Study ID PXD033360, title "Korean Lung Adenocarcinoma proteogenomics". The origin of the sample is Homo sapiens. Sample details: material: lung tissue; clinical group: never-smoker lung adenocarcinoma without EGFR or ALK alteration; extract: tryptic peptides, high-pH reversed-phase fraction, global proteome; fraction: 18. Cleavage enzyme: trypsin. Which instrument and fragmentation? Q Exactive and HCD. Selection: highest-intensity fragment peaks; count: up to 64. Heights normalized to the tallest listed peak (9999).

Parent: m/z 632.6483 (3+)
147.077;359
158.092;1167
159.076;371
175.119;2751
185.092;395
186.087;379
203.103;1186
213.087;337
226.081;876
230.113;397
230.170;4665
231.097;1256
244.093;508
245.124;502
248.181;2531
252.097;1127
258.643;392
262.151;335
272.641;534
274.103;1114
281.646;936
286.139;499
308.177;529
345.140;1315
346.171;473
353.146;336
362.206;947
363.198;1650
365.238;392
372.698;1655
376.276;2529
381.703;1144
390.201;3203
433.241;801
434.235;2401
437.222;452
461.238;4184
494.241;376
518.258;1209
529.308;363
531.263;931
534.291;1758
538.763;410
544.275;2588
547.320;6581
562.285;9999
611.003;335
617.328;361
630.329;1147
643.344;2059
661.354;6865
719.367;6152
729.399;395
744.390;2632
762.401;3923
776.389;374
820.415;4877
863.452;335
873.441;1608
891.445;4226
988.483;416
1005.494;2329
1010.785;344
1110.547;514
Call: [TMT6plex]-C[Carbamidomethyl]ATVTENATGDLATSR
How sure: 0.99
Modifications: a TMT 6/10/11-plex tag on the N-terminus and carbamidomethylation on C1; Mass error: -1.4 ppm; Backbone bonds with an ion: 14 of 15; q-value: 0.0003; Species: Homo sapiens; Order taken from the database: G10-D11
Ion assignments: y1 +R (175.12) | y2 +S (262.15) | y3 +T (363.20) | y4 +A (434.24) | y5 +L (547.32) | y7 +GD (719.37) | y8 +T (820.42) | b1 +[TMT6plex]-C[Carbamidomethyl] (390.20) | b2 +A (461.24) | b3 +T (562.29) | b4 +V (661.35) | b5 +T (762.40) | b6 +E (891.45) | b7 +N (1005.49) | y1-NH3 (158.09) | y2-NH3 (245.12) | y3-NH3 (346.17) | y5-H2O (529.31) | y9-H2O²⁺ (437.22) | y10-H2O²⁺ (494.24) | b3-H2O (544.28) | b4-H2O (643.34) | b5-H2O (744.39) | b6-H2O (873.44) | a1 (362.21) | a2 (433.24) | a3 (534.29) | a6 (863.45) | internal TG (159.08) | internal NA (186.09) | internal TE-CO (203.10) | internal TE-H2O (213.09) | internal EN-H2O (226.08) | internal ATG (230.11) | internal TE (231.10) | internal EN (244.09) | internal TGD (274.10) | internal GDL (286.14) | internal TEN (345.14) | intact tag (230.17)